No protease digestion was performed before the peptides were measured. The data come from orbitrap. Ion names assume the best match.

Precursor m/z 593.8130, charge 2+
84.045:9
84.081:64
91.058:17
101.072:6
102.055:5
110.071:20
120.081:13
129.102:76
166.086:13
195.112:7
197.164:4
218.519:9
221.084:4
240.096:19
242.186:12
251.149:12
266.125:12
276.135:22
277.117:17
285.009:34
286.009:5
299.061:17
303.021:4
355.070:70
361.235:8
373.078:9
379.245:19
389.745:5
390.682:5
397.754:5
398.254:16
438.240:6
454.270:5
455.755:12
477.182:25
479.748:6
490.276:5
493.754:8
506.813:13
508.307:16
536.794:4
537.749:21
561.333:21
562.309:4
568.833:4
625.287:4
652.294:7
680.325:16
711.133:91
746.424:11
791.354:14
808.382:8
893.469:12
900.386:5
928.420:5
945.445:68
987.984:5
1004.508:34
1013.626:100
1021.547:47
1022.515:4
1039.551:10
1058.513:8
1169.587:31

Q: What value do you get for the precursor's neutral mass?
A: In daltons, 1185.611, from (m/z − 1.00728) × 2.

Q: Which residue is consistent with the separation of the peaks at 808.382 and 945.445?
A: Spacing 137.063 -> histidine (H), residue mass 137.059.

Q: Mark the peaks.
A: 166.086 (y1 +F) | 680.325 (y5) | 808.382 (y6 +Q) | 945.445 (y7 +H) | 242.186 (b2 +KL) | 379.245 (b3 +H) | 1021.547 (b8) | 276.135 (y2-18) | 277.117 (y2-17) | 791.354 (y6-17) | 928.420 (y7-17) | 361.235 (b3-18) | 490.276 (b4-17) | 746.424 (b6-18) | 438.240 (b7-18(2+)) | 1004.508 (b8-17) | 84.045 (immonium E-18) | 84.081 (immonium K-17) | 101.072 (immonium Q) | 102.055 (immonium E) | 110.071 (immonium H) | 120.081 (immonium F)

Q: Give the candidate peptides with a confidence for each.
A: KLHQKEEQF
Certainty: 99%